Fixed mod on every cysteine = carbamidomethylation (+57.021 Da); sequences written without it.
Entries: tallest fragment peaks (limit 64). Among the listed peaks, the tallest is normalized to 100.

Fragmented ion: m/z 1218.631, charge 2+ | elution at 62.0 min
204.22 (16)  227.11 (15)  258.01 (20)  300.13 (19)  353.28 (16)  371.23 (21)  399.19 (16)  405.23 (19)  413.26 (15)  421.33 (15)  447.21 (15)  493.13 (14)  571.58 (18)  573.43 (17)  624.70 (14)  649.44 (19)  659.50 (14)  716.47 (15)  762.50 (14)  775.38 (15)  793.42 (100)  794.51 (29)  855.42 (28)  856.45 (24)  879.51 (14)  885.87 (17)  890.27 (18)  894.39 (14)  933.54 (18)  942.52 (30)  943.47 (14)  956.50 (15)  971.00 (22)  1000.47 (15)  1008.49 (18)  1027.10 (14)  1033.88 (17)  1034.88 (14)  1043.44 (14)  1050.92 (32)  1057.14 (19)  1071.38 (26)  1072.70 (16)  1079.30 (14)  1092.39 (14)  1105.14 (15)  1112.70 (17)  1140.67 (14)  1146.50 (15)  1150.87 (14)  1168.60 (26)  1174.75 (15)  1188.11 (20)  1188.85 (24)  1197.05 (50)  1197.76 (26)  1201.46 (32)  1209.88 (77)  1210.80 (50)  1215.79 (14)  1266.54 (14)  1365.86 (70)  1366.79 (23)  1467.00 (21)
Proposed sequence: (+43.01)-LTLYDIAHTPGVAADLSHIETR
Probability correct: 0.85
Modifications: carbamylation on the N-terminus; Formula: C107H170N30O35; Calculated monoisotopic mass: 2435.2445 Da; Cleavages seen: 9 of 21; Organism: Mus musculus; Neutral mass: 2435.247 Da
Assignments: 258.01 (b2); 353.28 (b3-H2O); 371.23 (b3); 405.23 (y3); 649.44 (b5); 762.50 (b6); 793.42 (y15-H2O++); 855.42 (y7); 894.39 (y17++); 942.52 (a8); 1043.44 (a9); 1071.38 (b9); 1112.70 (y10); 1140.67 (a10 or y21++); 1168.60 (b10); 1209.88 (parent-H2O++); 1365.86 (y13); 1366.79 (y13 13C); 1467.00 (y14 or b14)

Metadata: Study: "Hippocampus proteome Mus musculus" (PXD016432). Sample: Mus musculus. Hippocampus total protein extracted, in-solution digested with trypsin/LysC; nanoLC C18 gradient 3–40% acetonitrile over 50 min, Orbitrap Fusion, data-dependent top-40 CID/HCD; MaxQuant label-free quantification. Digestion of the proteins employed trypsin. The measurements used Orbitrap Fusion ETD as the mass spectrometer and HCD for fragmentation. Fragment m/z values are accurate only to about 0.5.